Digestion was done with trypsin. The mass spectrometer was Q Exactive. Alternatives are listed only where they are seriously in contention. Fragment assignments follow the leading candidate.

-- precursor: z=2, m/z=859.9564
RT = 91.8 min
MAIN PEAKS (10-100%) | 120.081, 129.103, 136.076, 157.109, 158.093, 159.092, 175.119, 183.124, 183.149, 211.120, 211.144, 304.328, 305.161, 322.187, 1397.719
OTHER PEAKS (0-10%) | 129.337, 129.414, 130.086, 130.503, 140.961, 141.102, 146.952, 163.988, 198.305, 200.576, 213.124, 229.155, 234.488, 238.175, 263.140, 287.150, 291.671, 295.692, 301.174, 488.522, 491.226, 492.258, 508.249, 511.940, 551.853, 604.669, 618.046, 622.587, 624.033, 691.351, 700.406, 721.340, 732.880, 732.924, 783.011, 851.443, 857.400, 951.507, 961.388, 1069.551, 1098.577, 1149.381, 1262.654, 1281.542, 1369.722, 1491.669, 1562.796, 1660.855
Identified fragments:
- 120.081: imm(F)
- 136.076: imm(Y)
- 157.109: y1-H2O
- 158.093: y1-NH3
- 175.119: y1
- 211.120: b2-NH3
- 305.161: y2-NH3
- 322.187: y2
- 491.226: y4-NH3
- 508.249: y4
- 691.351: b6
- 851.443: p-NH3++
- 951.507: b8
- 1098.577: b9
- 1262.654: y10
- 1369.722: a12
- 1397.719: b12
- 1562.796: y13
Candidate peptides:
1. RAQTAYFIFLGEFR [very high]
Modifications: none; Calculated mass: 1717.8940 Da; Precursor error: +2.5 ppm; Bond coverage: 8 of 13; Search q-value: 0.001; Neutral mass: 1717.898 Da; Order not shown by the fragments: A2-T4, A5-Y6, F7-I8, G11-E12